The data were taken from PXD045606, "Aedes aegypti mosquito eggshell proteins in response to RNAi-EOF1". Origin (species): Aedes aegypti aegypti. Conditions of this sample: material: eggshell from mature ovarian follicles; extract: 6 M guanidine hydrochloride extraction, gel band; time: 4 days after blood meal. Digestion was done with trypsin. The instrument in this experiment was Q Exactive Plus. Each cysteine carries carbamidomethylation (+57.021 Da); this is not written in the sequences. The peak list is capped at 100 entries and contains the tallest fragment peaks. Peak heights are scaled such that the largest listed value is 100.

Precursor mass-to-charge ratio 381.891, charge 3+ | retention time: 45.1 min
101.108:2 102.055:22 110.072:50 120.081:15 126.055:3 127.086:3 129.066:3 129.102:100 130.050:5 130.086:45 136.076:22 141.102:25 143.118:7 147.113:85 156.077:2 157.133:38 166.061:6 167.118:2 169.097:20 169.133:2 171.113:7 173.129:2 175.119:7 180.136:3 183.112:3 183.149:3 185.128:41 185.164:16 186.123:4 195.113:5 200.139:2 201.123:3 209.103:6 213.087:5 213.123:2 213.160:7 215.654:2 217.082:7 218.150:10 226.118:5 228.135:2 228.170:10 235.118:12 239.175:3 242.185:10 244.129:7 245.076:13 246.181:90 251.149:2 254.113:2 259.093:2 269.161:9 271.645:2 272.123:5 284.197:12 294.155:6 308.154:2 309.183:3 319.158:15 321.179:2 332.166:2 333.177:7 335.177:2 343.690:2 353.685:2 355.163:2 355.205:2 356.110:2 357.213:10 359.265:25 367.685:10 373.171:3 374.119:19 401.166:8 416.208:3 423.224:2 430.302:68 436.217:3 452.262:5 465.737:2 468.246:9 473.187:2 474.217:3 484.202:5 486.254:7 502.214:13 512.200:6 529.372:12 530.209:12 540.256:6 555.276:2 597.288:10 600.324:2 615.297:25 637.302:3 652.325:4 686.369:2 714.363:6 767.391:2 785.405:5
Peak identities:
147.113: y_1 +K
246.181: y_2 +V
359.265: y_3 +I
180.136: y_3²⁺
430.302: y_4 +A
215.654: y_4²⁺
529.372: y_5 +V
242.185: b_2 +LK
357.213: b_3 +D
486.254: b_4 +E
615.297: b_5 +E
308.154: b_5²⁺
714.363: b_6 +V
785.405: b_7 +A
129.102: y_1-H2O
130.086: y_1-NH3
228.170: y_2-H2O
468.246: b_4-H2O
235.118: b_4-NH3²⁺
597.288: b_5-H2O
767.391: b_7-H2O
686.369: a_6
284.197: int VAI
355.163: int KDE-H2O
356.110: int DEE-H2O
373.171: int KDE
374.119: int DEE
473.187: int DEEV
502.214: int KDEE
101.108: Imm-K
102.055: Imm-E
Proposed sequence: LKDEEVAIVK
Confidence in the match: 99%
Chemical formula: C51H90N12O17 | Backbone bonds with an ion: 8 of 9 | Order not fixed by the main ion series: L1-K2